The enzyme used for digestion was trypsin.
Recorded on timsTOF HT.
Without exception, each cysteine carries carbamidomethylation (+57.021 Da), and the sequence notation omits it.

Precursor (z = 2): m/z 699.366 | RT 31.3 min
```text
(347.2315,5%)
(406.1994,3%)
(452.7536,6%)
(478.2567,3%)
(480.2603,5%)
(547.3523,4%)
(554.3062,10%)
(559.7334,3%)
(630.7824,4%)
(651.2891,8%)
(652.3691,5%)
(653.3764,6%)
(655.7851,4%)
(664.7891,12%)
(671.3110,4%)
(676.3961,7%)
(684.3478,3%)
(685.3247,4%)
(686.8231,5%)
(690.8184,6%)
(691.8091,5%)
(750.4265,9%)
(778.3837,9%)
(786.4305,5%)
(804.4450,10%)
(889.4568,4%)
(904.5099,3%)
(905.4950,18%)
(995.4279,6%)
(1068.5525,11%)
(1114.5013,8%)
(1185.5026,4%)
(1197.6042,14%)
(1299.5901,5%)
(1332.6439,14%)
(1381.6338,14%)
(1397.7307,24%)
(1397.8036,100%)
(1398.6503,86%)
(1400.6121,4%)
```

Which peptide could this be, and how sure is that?
SIEYTQESLVTK (near certain)

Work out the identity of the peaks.
| m/z | ion |
|---|---|
| 347.2315 | y3+ |
| 547.3523 | y5+ |
| 676.3961 | y6+ |
| 804.4450 | y7+ |
| 905.4950 | y8+ |
| 1068.5525 | y9+ |
| 1197.6042 | y10+ |
| 786.4305 | y7-H2O+ |